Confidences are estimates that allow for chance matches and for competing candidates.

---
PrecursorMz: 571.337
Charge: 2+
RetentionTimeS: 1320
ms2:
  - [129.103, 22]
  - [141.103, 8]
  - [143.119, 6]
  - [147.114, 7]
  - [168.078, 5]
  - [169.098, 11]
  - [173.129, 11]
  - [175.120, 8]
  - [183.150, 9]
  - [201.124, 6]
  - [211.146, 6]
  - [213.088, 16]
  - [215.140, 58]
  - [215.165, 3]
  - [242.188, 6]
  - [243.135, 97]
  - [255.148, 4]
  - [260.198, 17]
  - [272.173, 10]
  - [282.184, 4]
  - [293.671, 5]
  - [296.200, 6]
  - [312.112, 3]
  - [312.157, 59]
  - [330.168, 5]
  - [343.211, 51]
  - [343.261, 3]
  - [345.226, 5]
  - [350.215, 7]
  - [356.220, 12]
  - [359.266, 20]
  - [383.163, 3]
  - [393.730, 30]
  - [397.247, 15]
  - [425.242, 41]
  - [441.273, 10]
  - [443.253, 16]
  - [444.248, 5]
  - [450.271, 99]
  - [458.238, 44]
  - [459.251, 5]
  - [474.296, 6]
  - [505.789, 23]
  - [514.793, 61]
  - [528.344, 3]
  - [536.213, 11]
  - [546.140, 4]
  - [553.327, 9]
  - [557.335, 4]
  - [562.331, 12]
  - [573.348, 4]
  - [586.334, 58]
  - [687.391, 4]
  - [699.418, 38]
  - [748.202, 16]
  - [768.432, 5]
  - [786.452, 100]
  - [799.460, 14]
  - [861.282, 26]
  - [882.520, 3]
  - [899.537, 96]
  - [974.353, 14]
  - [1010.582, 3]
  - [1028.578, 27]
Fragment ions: 175.120 y1, 272.173 y2, 343.211 y3, 458.238 y4, 586.334 y5, 293.671 y5(2+), 699.418 y6, 350.215 y6(2+), 786.452 y7, 393.730 y7(2+), 899.537 y8, 450.271 y8(2+), 1028.578 y9, 514.793 y9(2+), 243.135 b2, 356.220 b3, 443.253 b4, 799.460 b7, 255.148 y2-17, 505.789 y9-18(2+), 425.242 b4-18, 215.140 a2, 562.331 precursor-18(2+), 141.103 int AP-28, 169.098 int AP, 173.129 int LS-28, 201.124 int LS, 242.188 int LK, 312.157 int ELS-18, 330.168 int ELS, 444.248 int SLKD
Likeliest peptide: IELSLKDAPR, probability 0.99
Mods: none | Matched intensity: 79% | Protein match: TolC family protein (C3Y92_01715, A0A4P6HH02) | Protein positions: 335-344 | Stretches of unproven order: none

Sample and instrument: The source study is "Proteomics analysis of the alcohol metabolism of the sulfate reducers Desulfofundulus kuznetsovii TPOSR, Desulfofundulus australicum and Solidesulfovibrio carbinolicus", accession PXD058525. Conditions of this sample: material: cells; genotype: wild type; treatment: electron donor: methanol; dose: 20 mM; medium: sulfate basal medium with cobalt and vitamin B12; time: mid-exponential phase. Digest: trypsin. The mass spectrometer used was Orbitrap Exploris 480, with HCD as the fragmentation method.